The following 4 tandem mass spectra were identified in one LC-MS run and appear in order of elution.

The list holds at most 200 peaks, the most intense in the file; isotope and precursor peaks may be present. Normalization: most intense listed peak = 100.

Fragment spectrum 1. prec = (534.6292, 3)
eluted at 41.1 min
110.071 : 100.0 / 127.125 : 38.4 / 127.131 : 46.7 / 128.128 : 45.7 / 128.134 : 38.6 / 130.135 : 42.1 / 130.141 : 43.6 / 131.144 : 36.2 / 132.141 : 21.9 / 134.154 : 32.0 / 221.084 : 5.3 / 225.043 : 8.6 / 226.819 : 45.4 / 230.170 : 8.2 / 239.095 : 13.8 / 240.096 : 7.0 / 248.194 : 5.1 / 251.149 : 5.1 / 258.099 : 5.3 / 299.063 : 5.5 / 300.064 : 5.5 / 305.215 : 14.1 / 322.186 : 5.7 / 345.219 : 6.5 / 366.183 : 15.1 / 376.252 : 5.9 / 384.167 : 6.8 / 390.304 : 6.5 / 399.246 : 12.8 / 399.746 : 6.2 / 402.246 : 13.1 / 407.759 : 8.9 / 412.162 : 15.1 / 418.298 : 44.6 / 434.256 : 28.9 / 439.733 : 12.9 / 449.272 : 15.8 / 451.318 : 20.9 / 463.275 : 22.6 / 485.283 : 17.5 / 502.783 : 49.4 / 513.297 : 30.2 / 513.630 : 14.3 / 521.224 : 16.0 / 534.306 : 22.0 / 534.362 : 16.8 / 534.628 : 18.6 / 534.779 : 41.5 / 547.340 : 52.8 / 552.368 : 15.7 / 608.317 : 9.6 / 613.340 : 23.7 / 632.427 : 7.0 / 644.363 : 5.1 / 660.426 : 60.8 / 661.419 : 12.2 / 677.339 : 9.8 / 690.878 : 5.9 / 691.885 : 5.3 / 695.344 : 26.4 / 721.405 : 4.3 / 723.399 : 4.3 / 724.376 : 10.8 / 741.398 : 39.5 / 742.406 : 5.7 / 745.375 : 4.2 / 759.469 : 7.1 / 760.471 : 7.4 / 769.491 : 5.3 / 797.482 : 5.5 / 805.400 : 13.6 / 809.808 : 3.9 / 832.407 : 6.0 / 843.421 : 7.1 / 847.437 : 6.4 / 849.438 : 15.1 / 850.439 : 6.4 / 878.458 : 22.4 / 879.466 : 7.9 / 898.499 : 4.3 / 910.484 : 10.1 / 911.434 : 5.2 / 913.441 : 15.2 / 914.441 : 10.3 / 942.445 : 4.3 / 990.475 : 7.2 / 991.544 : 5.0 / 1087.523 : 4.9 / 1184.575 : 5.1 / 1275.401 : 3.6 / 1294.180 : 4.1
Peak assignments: 402.246 [y4] | 677.339 [y6 +QM[Oxidation]] | 805.400 [y7 +Q] | 434.256 [b1 +[TMTpro]-E] | 547.340 [b2 +I] | 660.426 [b3 +I] | 797.482 [b4 +H] | 399.246 [b4²⁺] | 463.275 [b5²⁺ +Q] | 485.283 [y5-CH4SO] | 613.340 [y6-CH4SO] | 741.398 [y7-CH4SO] | 878.458 [y8-CH4SO] | 991.544 [y9-CH4SO] | 632.427 [a3] | 769.491 [a4] | 513.297 [p-CH4SO³⁺] | 534.628 [p³⁺] | 110.071 [immonium H] | 305.215 [cleaved tag] | 127.125 [tag reporter] | 127.131 [tag reporter] | 128.128 [tag reporter] | 128.134 [tag reporter] | 130.135 [tag reporter] | 130.141 [tag reporter] | 131.144 [tag reporter] | 132.141 [tag reporter] | 134.154 [tag reporter] | 399.746 [b4²⁺+i] | 513.630 [p-CH4SO³⁺+i] | 742.406 [y7-CH4SO+i] | 879.466 [y8-CH4SO+i]
Proposed peptide: [TMTpro]-EIIHQQM[Oxidation]GGLR, very high
Bond coverage: 6 of 10 | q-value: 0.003

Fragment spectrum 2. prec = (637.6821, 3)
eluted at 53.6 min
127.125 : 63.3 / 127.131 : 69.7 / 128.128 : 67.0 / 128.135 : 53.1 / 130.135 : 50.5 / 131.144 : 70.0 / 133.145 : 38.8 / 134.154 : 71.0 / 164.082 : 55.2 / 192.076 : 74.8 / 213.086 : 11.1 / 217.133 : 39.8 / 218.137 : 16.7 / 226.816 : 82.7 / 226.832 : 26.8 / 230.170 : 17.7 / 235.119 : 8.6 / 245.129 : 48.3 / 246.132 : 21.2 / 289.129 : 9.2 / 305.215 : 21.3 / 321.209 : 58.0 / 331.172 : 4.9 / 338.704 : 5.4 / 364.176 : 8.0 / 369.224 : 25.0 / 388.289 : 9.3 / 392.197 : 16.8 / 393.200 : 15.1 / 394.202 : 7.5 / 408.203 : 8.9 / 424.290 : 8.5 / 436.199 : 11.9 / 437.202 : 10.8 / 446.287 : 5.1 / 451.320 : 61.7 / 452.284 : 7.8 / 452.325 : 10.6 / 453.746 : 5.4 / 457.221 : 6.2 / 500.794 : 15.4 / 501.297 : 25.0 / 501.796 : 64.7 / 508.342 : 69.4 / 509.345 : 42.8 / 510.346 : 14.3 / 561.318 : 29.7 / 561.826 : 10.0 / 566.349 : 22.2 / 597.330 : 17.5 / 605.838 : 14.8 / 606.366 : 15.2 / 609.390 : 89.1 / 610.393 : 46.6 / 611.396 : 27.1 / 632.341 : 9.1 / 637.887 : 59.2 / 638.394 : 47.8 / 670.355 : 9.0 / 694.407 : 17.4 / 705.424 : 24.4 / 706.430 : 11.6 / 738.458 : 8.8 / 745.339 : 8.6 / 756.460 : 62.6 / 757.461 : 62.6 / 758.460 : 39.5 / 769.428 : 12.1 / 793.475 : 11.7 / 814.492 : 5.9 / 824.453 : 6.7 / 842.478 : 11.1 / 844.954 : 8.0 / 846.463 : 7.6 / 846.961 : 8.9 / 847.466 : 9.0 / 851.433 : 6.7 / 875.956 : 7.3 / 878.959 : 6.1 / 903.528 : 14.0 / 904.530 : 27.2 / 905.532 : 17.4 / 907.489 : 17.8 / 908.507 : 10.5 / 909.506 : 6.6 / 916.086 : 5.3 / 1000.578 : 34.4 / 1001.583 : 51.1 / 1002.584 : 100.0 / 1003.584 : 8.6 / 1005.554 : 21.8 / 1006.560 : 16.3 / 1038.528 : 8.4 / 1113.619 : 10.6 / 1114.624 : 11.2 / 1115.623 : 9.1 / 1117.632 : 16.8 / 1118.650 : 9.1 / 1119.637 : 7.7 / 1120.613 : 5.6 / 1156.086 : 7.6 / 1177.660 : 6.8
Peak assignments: 451.320 [y1 +K[TMTpro]] | 566.349 [y2 +D] | 694.407 [y3 +Q] | 793.475 [y4 +V] | 908.507 [y5 +D] | 1005.554 [y6 +P] | 452.284 [b1 +[TMTpro]-F] | 670.355 [b3 +M[Oxidation]A] | 769.428 [b4 +V] | 453.746 [b5²⁺ +H] | 338.704 [y3-H2O²⁺] | 705.424 [b4-CH4SO] | 424.290 [a1] | 305.215 [cleaved tag] | 127.125 [tag reporter] | 127.131 [tag reporter] | 128.128 [tag reporter] | 128.135 [tag reporter] | 130.135 [tag reporter] | 131.144 [tag reporter] | 133.145 [tag reporter] | 134.154 [tag reporter] | 452.325 [y1+i] | 706.430 [b4-CH4SO+i] | 909.506 [y5+i] | 1006.560 [y6+i]
Proposed peptide: [TMTpro]-FM[Oxidation]AVHPDVQDK[TMTpro], high
Bond coverage: 9 of 10 | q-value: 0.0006

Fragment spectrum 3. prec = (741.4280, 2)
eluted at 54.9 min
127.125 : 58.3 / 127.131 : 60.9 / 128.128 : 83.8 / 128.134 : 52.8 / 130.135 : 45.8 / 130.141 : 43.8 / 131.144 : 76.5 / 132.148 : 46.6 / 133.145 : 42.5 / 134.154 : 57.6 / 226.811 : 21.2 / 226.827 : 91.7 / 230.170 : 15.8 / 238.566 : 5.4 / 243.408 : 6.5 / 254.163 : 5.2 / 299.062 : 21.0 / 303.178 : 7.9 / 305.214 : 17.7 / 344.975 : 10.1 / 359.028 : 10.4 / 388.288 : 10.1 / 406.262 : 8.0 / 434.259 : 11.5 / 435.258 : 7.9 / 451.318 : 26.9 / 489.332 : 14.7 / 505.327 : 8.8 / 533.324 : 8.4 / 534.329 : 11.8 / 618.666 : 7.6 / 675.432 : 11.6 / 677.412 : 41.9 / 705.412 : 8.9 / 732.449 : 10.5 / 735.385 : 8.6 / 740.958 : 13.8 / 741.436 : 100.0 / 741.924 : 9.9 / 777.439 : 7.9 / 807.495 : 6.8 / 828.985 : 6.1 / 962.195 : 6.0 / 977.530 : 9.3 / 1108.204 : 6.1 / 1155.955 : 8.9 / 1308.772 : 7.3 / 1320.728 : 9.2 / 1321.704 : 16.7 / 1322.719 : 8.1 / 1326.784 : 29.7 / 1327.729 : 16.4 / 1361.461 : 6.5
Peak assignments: 451.318 [y1 +K[TMTpro]] | 777.439 [y3 +YY] | 977.530 [y5 +AE] | 406.262 [b1 +[TMTpro]-T] | 505.327 [b2 +V] | 705.412 [b4 +AE] | 677.412 [a4] | 305.214 [cleaved tag] | 127.125 [tag reporter] | 127.131 [tag reporter] | 128.128 [tag reporter] | 128.134 [tag reporter] | 130.135 [tag reporter] | 130.141 [tag reporter] | 131.144 [tag reporter] | 132.148 [tag reporter] | 133.145 [tag reporter] | 134.154 [tag reporter]
Proposed peptide: [TMTpro]-TVAEYYK[TMTpro], high
Bond coverage: 4 of 6 | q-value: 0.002

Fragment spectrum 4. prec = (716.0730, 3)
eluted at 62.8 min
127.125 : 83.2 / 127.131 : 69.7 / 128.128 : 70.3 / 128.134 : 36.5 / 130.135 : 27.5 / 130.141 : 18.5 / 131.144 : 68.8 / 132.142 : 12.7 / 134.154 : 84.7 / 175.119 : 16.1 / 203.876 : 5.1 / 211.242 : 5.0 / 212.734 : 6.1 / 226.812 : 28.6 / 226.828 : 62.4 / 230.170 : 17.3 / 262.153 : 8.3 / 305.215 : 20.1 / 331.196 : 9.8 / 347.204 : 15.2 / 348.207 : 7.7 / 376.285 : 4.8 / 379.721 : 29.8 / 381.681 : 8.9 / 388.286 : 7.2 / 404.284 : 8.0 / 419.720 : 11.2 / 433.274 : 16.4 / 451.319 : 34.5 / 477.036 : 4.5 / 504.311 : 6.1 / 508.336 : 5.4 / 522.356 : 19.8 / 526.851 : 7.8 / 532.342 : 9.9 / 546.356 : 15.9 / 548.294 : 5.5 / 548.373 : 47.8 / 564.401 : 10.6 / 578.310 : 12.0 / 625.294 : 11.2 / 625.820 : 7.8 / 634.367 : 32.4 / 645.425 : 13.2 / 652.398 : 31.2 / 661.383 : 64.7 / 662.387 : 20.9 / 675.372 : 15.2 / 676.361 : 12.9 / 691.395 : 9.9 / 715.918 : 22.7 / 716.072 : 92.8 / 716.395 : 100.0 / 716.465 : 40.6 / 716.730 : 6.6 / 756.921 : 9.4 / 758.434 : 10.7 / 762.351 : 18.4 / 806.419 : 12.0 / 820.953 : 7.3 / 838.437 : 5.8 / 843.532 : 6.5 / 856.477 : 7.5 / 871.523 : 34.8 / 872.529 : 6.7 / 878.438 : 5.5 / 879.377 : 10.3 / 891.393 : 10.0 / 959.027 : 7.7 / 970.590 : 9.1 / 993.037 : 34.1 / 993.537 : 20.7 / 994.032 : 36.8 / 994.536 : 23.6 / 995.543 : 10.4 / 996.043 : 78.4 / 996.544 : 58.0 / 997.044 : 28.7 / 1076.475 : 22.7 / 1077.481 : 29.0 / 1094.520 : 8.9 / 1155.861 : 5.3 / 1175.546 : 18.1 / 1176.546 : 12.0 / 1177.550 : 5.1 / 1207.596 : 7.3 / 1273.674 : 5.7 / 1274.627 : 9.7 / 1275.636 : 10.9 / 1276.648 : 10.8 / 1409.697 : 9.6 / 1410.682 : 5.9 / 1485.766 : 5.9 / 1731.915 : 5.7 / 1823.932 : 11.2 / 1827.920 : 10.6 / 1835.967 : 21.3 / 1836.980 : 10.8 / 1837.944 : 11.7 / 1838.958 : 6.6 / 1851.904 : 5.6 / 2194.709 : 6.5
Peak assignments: 175.119 [y1 +R] | 634.367 [y5] | 878.438 [y7 +ED] | 1094.520 [y9 +SE] | 1207.596 [y10 +L] | 1409.697 [y12 +TT] | 526.851 [b4²⁺] | 756.921 [b8²⁺] | 820.953 [b9²⁺ +Q] | 856.477 [b10²⁺ +A] | 1077.481 [y9-NH3] | 716.072 [p³⁺] | 305.215 [cleaved tag] | 127.125 [tag reporter] | 127.131 [tag reporter] | 128.128 [tag reporter] | 128.134 [tag reporter] | 130.135 [tag reporter] | 130.141 [tag reporter] | 131.144 [tag reporter] | 132.142 [tag reporter] | 134.154 [tag reporter]
Proposed peptide: [TMTpro]-K[TMTpro]TTLSEEDQALFR, high
Bond coverage: 8 of 12 | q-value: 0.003

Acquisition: The enzyme used for digestion was trypsin. Analysis was carried out on Orbitrap Fusion Lumos.